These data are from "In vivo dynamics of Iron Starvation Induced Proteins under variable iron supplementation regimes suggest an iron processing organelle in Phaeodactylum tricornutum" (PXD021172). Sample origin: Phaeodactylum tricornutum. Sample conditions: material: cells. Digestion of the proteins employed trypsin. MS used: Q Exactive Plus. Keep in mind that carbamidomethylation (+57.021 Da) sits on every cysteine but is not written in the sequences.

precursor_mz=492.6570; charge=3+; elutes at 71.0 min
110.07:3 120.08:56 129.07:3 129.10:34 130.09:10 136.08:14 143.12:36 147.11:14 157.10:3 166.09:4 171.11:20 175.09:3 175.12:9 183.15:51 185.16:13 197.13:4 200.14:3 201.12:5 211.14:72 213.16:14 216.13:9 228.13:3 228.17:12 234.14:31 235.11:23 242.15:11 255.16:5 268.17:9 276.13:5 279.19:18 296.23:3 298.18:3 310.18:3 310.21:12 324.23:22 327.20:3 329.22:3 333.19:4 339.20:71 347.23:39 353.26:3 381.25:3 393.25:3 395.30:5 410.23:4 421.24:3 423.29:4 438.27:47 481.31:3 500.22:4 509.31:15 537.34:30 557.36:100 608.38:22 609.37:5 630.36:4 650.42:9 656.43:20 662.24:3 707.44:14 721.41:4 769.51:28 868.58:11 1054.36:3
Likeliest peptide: VAPLQVVIVPIISK (very strong, 99%)
PTMs: none | Calculated mass: 1474.9487 Da | Precursor mass error: +0.3 ppm | Explained intensity: 64% | Bond coverage: 11 of 13 | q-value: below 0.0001 | Protein: proline--tRNA ligase (PTTT1_LOCUS33658, A0A8J9SD22) | Residues whose order the peaks leave open: V1-A2, P10-I11
Labelled peaks: 129.10 [y1-H2O+], 130.09 [y1-NH3+], 143.12 [a2+], 147.11 [y1+], 171.11 [b2+], 216.13 [y2-H2O+], 234.14 [y2+], 268.17 [b3+], 279.19 [y5++], 310.21 [IVP internal], 324.23 [PII internal], 327.20 [QVV internal], 329.22 [y3-H2O+], 339.20 [PLQ internal], 347.23 [y3+], 353.26 [a4+], 381.25 [b4+], 423.29 [IVPI internal], 438.27 [PLQV internal], 481.31 [a5+], 509.31 [b5+], 537.34 [PLQVV internal], 557.36 [y5+], 608.38 [b6+], 650.42 [PLQVVI internal], 656.43 [y6+], 707.44 [b7+], 769.51 [y7+], 868.58 [y8+]